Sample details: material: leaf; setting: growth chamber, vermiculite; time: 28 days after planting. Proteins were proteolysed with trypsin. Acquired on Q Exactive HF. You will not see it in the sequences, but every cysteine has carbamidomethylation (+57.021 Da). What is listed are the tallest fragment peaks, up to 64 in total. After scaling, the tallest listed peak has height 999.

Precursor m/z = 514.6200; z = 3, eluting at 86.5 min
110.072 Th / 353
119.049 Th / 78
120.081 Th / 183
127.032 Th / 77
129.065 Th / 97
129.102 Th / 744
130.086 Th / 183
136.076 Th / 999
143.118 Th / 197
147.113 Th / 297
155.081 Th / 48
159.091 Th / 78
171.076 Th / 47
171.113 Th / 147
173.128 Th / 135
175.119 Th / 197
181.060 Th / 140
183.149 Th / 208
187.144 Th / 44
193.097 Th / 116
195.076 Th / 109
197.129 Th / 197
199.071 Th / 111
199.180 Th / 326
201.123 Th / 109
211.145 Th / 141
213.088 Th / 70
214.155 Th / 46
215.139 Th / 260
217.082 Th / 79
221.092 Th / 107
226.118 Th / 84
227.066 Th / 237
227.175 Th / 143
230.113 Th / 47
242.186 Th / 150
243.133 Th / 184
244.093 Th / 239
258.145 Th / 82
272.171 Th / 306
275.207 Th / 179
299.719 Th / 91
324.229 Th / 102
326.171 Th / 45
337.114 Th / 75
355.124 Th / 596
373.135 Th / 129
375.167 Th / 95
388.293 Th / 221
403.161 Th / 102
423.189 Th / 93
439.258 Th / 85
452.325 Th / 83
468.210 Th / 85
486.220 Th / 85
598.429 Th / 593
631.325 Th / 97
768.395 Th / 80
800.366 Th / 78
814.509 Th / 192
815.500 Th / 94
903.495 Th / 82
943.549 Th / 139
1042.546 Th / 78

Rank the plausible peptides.
EDQLLETDPILKK 0.99

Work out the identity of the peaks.
147.113,y1
275.207,y2
388.293,y3
598.429,y5
299.719,y5(2+)
814.509,y7
943.549,y8
373.135,b3
486.220,b4
129.102,y1-H2O
130.086,y1-NH3
227.066,b2-H2O
355.124,b3-H2O
468.210,b4-H2O
217.082,a2
324.229,int. PIL
326.171,int. DPI
439.258,int. DPIL
452.325,int. PILK

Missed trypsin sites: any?
1; cleavage was missed after K12.

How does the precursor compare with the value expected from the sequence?
m/z calculated: 514.6189. Resulting error: +2.2 ppm.